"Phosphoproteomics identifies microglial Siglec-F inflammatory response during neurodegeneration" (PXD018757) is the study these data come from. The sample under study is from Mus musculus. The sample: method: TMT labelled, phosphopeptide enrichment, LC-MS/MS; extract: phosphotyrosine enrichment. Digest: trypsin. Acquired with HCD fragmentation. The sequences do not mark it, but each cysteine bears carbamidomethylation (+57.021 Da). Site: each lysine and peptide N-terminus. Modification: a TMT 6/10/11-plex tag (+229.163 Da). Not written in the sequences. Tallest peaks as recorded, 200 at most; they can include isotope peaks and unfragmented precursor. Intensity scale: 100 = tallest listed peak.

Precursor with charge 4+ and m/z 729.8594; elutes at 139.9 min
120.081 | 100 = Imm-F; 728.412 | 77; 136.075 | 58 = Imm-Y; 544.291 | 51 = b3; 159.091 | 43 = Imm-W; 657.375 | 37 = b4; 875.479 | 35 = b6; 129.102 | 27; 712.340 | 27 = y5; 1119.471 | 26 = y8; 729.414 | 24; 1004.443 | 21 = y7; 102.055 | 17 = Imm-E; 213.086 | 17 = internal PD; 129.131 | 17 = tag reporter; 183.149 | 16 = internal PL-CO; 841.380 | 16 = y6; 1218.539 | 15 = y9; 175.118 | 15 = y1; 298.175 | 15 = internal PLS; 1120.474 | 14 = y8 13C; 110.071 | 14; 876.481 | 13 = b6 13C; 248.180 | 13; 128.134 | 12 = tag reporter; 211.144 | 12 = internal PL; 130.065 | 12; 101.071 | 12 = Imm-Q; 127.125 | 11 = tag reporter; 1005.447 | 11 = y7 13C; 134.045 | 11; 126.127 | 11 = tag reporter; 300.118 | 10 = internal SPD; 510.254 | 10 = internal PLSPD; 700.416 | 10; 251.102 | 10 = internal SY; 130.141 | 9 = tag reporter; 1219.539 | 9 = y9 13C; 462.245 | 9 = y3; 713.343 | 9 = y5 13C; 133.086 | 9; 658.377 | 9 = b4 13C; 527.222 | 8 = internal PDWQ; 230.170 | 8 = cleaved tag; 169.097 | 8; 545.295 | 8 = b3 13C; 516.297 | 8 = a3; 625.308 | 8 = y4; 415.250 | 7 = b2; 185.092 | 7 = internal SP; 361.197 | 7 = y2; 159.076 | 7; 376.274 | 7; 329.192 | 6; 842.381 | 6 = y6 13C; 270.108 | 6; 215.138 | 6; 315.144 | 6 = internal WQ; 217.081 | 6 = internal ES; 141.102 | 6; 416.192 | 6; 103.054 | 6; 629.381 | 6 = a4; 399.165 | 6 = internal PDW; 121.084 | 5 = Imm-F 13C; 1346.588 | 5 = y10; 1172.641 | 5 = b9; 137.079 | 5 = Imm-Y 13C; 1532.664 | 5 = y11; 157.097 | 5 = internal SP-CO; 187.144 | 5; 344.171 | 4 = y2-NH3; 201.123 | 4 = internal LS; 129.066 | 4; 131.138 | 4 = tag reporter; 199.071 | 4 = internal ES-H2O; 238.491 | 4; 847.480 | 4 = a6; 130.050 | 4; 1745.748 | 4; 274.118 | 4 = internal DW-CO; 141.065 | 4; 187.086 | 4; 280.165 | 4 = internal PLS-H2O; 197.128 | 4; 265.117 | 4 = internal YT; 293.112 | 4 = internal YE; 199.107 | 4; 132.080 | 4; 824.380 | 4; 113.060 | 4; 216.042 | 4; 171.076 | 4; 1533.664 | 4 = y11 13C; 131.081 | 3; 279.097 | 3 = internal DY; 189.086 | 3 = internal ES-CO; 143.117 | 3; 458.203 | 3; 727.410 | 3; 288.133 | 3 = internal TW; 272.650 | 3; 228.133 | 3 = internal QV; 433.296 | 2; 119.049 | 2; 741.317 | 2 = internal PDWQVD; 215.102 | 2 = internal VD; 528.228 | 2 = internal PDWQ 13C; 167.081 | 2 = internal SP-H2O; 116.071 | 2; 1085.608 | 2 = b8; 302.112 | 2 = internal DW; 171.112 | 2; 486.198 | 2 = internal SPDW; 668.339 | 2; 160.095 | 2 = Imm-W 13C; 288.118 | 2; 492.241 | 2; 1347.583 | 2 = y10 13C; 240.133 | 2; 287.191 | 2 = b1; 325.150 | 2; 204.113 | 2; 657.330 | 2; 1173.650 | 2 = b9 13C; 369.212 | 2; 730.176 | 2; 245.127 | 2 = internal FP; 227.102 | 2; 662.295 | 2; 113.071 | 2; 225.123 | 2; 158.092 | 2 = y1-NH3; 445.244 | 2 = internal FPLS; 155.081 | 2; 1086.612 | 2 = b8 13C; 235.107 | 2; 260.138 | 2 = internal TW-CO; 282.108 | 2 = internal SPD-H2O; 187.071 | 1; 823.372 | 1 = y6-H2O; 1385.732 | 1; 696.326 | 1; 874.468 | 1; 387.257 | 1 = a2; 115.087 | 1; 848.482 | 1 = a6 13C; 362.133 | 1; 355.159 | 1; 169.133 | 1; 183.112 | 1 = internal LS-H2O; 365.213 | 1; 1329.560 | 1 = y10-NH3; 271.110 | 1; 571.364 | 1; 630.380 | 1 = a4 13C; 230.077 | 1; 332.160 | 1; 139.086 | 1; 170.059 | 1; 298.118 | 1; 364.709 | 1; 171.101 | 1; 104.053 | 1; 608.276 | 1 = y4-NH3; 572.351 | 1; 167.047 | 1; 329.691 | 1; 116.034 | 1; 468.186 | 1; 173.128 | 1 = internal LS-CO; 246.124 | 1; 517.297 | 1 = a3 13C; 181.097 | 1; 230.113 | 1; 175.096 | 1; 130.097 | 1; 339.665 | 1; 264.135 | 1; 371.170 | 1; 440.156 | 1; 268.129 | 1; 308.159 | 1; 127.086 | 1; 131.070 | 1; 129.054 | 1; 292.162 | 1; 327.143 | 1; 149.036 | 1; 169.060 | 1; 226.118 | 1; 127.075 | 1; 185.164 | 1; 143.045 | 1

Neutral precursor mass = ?
The calculation (m/z − 1.00728) × 4 returns 2915.408 Da.

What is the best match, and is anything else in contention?
GQELAFPLSPDWQVDYESYTWR [0.90]

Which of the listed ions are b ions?
b1, b2, b3, b4, b6, b8 and b9.

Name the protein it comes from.
Elongation factor 1-gamma (Eef1g, Q9D8N0), residues 379 to 400.